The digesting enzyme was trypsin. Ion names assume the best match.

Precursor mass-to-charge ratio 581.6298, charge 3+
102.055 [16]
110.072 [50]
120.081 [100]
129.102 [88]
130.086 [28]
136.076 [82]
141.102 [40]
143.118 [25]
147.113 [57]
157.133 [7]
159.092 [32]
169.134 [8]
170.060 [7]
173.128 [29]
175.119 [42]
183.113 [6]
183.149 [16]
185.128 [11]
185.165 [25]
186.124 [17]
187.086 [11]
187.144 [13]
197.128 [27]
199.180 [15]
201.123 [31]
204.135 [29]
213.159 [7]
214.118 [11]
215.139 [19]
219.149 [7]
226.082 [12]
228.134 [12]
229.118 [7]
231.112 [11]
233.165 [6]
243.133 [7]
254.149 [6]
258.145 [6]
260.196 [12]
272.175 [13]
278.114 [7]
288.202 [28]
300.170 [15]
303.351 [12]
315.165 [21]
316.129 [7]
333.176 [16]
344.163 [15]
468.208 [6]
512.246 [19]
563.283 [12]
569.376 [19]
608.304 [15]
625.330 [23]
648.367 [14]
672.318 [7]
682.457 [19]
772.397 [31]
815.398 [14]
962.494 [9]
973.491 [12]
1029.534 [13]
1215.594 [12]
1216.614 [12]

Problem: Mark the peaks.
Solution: 102.055 = immonium E | 120.081 = immonium F | 136.076 = immonium Y | 159.092 = immonium W | 175.119 = y1 | 272.175 = a2 | 300.170 = b2 | 512.246 = y4 | 608.304 = y10 2+ | 625.330 = y5 | 772.397 = y6 | 815.398 = y13 2+ | 1029.534 = y8 | 1215.594 = y10

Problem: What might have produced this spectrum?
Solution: IWEVADEKFISSYR
Estimated confidence: 99%
Other contenders: none close

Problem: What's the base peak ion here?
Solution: The signal at m/z 120.081 corresponds to immonium F, namely the immonium ion of phenylalanine.

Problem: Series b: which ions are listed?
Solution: b2.